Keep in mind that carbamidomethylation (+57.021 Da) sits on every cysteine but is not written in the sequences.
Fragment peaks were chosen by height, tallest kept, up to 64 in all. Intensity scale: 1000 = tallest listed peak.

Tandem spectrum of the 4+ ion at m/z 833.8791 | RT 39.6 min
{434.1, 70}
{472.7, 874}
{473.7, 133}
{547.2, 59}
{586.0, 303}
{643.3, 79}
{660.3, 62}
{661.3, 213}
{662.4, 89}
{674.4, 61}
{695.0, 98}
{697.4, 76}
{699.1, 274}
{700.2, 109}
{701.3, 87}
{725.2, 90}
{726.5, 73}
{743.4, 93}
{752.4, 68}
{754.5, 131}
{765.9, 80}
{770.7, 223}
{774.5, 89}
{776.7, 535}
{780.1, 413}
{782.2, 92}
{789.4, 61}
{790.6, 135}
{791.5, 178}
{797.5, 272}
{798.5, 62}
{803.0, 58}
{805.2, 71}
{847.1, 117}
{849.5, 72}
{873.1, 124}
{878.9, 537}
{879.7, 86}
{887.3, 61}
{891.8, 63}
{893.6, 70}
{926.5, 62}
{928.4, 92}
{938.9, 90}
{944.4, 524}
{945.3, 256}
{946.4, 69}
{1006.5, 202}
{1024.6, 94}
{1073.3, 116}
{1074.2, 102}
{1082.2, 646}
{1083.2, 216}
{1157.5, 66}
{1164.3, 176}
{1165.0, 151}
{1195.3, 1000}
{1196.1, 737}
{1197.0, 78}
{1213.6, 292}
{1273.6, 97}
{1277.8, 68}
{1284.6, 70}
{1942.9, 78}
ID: NHVGYQPPLPESEVKEQDDPEPGES(+27.99)AGENR (doubtful)
Assignments: 472.7 is y9^2; 586.0 is y11^2; 660.3 is b12^2; 661.3 is y6; 662.4 is y6 M+1; 699.1 is b6; 700.2 is b6 M+1; 725.2 is b13^2; 774.5 is b14^2; 776.7 is y21^3; 847.1 is y8; 878.9 is y24^3; 926.5 is y9-H2O; 944.4 is y9; 945.3 is y9 M+1; 1006.5 is b9; 1024.6 is b18^2; 1073.3 is y10 or b19-H2O^2; 1082.2 is b19^2; 1164.3 is y21^2; 1195.3 is b21^2

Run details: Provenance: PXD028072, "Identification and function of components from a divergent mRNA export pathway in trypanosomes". The sample derives from Trypanosoma cruzi Dm28c. Recorded for this sample: strain: Dm28c; treatment: pull-down bait TcSub2. The proteins had been digested by trypsin. Instrument used: LTQ Orbitrap XL ETD. Fragments were measured at unit resolution, so match them within 0.5 m/z.